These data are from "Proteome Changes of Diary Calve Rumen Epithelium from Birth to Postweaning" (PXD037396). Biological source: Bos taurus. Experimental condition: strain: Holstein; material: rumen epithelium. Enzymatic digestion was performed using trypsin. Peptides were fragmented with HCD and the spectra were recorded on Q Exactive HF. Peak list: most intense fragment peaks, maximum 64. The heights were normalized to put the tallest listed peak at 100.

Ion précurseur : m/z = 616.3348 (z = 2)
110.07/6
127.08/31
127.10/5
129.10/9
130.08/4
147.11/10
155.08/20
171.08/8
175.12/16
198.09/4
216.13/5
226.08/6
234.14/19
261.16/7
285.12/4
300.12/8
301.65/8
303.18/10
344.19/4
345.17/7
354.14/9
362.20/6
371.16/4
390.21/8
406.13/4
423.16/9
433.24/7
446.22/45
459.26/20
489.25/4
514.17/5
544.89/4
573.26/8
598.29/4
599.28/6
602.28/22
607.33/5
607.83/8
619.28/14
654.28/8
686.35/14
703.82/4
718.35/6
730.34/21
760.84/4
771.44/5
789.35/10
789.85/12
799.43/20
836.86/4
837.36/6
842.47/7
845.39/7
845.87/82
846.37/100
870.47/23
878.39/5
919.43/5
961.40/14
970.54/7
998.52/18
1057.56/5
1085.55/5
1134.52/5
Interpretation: ASREEILAQSK
Probability: 99%
Precursor mass error: -1.4 ppm
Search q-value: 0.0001
Observed mass: 1230.655 Da
Stretches of unproven order: A1-R3
Peak labels: {"b(8)": 870.47, "b(7)": 799.43, "y(8)²⁺": 459.26, "y(2)": 234.14, "b(9)": 998.52, "b(6)": 686.35, "b(5)": 573.26, "precursor-NH3²⁺": 607.83, "a(8)": 842.47, "y(3)-NH3": 345.17, "y(4)": 433.24, "y(3)": 362.20, "a(7)": 771.44, "y(2)-H2O": 216.13, "precursor-H2O²⁺": 607.33, "b(10)": 1085.55, "a(10)": 1057.56, "y(3)-H2O": 344.19}